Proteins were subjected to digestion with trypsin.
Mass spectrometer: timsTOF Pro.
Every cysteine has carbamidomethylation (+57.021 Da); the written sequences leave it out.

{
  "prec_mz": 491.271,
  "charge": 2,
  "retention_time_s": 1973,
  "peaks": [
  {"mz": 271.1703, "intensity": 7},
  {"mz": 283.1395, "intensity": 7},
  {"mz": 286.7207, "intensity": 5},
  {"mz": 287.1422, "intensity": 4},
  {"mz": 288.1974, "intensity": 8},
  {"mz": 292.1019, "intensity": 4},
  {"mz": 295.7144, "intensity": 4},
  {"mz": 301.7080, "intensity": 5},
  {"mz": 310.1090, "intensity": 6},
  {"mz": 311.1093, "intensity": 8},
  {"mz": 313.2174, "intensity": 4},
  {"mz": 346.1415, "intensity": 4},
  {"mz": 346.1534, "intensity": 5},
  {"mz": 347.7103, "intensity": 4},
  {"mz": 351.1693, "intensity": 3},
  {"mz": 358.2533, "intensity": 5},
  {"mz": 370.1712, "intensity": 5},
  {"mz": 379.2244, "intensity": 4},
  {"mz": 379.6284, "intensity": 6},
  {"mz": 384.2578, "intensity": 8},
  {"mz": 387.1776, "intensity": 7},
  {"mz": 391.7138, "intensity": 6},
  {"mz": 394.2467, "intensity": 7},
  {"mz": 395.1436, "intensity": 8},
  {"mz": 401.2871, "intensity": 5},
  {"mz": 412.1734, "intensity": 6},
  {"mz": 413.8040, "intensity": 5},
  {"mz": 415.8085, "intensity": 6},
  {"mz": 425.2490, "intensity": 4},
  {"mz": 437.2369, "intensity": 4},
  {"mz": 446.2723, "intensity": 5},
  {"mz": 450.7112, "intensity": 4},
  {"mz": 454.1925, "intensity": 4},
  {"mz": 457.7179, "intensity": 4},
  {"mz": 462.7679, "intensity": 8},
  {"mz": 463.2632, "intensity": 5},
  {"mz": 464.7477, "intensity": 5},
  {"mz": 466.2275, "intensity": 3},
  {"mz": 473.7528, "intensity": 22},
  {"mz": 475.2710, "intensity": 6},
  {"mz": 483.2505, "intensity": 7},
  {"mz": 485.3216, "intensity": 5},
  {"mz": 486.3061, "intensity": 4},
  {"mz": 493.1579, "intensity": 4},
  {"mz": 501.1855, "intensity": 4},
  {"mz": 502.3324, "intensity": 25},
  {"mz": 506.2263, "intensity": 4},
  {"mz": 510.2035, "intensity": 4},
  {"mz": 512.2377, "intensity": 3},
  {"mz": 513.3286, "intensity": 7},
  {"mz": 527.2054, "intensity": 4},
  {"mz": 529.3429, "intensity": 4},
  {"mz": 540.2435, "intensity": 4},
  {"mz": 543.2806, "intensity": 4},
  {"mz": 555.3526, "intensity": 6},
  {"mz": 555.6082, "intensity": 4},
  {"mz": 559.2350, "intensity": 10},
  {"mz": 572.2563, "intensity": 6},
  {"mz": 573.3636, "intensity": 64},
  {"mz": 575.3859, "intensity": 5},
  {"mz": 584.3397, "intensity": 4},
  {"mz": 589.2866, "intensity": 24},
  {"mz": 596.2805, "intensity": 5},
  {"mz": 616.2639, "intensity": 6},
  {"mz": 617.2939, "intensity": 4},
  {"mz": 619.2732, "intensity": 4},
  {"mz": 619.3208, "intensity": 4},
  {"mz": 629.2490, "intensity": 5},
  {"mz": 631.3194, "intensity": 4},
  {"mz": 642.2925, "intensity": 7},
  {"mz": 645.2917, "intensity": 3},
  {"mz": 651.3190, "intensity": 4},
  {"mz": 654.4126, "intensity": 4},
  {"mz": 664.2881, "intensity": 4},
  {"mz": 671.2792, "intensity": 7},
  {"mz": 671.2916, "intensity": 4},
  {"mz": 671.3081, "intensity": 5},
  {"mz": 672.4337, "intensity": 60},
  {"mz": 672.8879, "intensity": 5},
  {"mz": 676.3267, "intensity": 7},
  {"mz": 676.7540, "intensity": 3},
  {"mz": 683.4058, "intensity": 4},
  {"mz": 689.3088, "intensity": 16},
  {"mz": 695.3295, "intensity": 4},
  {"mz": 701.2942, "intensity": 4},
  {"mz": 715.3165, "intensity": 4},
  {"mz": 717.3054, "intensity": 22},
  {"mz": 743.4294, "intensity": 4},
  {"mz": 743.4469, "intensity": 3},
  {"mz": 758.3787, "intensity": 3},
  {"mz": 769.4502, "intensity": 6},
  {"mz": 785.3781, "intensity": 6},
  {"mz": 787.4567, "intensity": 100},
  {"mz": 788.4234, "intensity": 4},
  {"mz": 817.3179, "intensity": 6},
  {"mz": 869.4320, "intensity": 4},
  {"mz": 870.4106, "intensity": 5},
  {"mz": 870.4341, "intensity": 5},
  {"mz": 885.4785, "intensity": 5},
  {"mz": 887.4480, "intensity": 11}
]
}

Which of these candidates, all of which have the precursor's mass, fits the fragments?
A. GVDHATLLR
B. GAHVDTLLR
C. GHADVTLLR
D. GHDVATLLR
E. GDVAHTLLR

Option D: GHDVATLLR. The counts of b and y ions that match are 5 for A, 4 for B, 5 for C, 8 for D and 4 for E.

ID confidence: confident
Annotation: 271.17 (y2-NH3+), 288.20 (y2+), 292.10 (b3-H2O+), 310.11 (b3+), 384.26 (y3-NH3+), 401.29 (y3+), 462.77 (y8++), 502.33 (y4+), 555.35 (y5-H2O+), 573.36 (y5+), 654.41 (y6-H2O+), 672.43 (y6+), 676.33 (b7-H2O+), 769.45 (y7-H2O+), 787.46 (y7+)